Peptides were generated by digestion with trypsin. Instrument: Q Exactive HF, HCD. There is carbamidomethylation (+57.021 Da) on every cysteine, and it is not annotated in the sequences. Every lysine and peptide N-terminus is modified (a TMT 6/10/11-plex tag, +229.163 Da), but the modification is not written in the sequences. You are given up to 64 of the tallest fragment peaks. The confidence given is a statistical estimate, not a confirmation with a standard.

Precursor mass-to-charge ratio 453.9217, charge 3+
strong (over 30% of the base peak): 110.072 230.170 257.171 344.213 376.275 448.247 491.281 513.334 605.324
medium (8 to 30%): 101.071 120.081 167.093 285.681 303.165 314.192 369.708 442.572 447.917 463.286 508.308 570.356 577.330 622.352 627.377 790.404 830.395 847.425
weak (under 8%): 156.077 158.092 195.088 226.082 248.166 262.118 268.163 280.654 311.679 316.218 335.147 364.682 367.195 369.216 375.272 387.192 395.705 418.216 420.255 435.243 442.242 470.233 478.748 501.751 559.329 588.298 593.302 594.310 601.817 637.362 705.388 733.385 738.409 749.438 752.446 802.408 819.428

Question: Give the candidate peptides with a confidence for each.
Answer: NFNQGGHK - very strong

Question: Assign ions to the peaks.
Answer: 101.071 is imm. Q; 110.072 is imm. H; 120.081 is imm. F; 167.093 is int GH-CO; 195.088 is int GH; 230.170 is tag ion; 257.171 is y2++; 262.118 is int FN; 285.681 is y3++; 314.192 is y4++; 316.218 is a1+; 344.213 is b1+; 369.708 is y5-NH3++; 376.275 is y1+; 435.243 is y6++; 447.917 is prec-H2O+++; 448.247 is prec-NH3+++; 463.286 is a2+; 491.281 is b2+; 513.334 is y2+; 570.356 is y3+; 577.330 is a3+; 588.298 is b3-NH3+; 605.324 is b3+; 627.377 is y4+; 705.388 is a4+; 733.385 is b4+; 738.409 is y5-NH3+; 790.404 is b5+; 819.428 is a6+; 830.395 is b6-NH3+; 847.425 is b6+

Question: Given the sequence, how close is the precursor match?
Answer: Expected m/z 453.9226; deviation -2.1 ppm.

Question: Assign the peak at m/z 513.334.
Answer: m/z 513.334, ion y2+, the last 2 residues (HK), charge 1+.

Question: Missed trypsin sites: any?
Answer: No, none.

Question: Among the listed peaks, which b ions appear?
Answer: b1, b2, b3, b4, b5 and b6.